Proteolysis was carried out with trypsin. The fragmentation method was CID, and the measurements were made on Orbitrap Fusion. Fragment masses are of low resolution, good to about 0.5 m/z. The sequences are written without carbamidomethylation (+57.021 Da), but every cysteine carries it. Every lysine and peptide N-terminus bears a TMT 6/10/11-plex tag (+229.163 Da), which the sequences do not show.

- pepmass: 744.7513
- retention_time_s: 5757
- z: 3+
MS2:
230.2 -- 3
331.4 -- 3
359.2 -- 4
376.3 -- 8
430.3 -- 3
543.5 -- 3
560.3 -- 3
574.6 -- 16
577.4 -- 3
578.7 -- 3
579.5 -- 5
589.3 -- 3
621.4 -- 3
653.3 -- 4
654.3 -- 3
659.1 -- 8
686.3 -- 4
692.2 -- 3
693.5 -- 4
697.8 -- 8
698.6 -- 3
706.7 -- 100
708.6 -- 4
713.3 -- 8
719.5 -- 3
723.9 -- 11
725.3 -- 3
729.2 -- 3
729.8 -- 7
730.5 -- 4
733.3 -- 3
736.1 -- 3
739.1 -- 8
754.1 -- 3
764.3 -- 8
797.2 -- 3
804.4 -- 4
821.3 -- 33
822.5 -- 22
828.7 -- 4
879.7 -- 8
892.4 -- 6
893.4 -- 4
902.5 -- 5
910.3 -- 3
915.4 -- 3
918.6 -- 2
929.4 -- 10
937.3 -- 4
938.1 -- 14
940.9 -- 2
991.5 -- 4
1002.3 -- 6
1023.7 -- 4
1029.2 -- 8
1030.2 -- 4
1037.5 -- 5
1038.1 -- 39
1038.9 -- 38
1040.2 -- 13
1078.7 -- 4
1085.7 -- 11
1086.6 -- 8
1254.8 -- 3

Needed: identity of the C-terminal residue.
K, that is, lysine.

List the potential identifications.
EAFEDAVRPALTNNVK
Conf.: confident
Next best: none

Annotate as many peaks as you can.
{"376.3": "y1", "589.3": "y3", "804.4": "y5", "1085.7": "y8", "543.5": "y8^2+", "621.4": "y9^2+", "706.7": "y11^2+", "430.3": "b2", "577.4": "b3", "821.3": "b5", "892.4": "b6", "991.5": "b7", "574.6": "b8^2+", "879.7": "b14^2+", "929.4": "b15^2+", "739.1": "p-H2O^3+", "893.4": "b6 iso1", "1086.6": "y8 iso1"}

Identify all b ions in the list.
b2, b3, b5, b6, b7, b8, b14 and b15.

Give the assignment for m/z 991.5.
Ion b7 is the peak at m/z 991.5: the first 7 residues (EAFEDAV), charge 1+.